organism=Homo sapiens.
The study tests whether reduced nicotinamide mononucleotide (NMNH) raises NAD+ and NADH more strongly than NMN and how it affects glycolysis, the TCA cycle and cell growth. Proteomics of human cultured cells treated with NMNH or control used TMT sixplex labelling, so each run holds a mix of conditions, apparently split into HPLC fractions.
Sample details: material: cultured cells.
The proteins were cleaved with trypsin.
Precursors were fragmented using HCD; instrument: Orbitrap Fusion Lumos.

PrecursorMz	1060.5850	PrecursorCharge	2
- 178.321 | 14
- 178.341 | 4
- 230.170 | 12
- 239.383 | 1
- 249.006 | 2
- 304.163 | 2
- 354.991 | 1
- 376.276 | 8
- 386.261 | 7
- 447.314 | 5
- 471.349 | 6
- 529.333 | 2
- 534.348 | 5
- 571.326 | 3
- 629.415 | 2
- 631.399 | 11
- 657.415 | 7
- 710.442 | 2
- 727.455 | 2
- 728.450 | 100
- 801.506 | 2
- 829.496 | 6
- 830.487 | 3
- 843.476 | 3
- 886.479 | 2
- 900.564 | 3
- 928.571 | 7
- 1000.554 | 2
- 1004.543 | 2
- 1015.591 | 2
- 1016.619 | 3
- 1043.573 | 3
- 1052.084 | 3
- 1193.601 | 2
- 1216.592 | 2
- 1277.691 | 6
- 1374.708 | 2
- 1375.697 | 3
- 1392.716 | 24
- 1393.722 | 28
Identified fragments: 230.170 [intact tag], 376.276 [y1], 447.314 [y2], 471.349 [b2], 534.348 [y3], 629.415 [a4], 631.399 [y4], 657.415 [b4], 710.442 [b5-18], 728.450 [b5], 801.506 [a6], 829.496 [b6], 843.476 [y6], 928.571 [b7], 1015.591 [b8], 1052.084 [precursor-17(2+)], 1277.691 [b10], 1374.708 [b11-18], 1375.697 [b11-17], 1392.716 [b11], 1393.722 [b11 isotope]
ID: LK[+229.1629]GEATVSFDDPPSAK[+229.1629]
P(correct): 99%
Runners-up: none found
Monoisotopic mass: 2119.1567 Da; Precursor error: -0.6 ppm; Matched intensity: 81%; Order not fixed by the main ion series: L1-K2, G3-E4, F9-D10